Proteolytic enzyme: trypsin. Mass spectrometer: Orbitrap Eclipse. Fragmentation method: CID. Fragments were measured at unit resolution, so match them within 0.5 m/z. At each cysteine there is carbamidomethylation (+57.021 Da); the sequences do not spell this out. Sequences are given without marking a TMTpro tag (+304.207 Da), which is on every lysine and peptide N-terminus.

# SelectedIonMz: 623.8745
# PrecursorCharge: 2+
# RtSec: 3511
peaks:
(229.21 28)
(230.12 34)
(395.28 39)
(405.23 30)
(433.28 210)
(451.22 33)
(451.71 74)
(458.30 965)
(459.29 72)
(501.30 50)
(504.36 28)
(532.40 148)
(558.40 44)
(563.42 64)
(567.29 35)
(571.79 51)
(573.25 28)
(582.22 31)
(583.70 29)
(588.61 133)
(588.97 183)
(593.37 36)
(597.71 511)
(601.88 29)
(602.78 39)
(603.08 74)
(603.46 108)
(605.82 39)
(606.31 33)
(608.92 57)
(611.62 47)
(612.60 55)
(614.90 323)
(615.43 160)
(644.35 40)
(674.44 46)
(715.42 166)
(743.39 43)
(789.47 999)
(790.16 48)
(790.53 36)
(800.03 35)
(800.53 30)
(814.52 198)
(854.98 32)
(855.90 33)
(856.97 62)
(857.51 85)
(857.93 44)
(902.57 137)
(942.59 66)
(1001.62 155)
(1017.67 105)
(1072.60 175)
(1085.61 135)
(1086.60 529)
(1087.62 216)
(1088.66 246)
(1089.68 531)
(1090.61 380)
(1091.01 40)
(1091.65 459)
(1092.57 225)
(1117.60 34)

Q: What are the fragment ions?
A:
ion	m/z
y4+	458.30
y6+	644.35
y7+	715.42
y8+	814.52
b1+	433.28
b2+	532.40
b3+	603.46
b4+	674.44
b5+	789.47
b6+	902.57
b7+	1001.62
b8+	1072.60
y2-NH3+	229.21
a1+	405.23
a2+	504.36
parent-H2O++	614.90
y4+ isotope	459.29

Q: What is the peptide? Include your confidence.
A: QVAADLVAR
Match confidence: very strong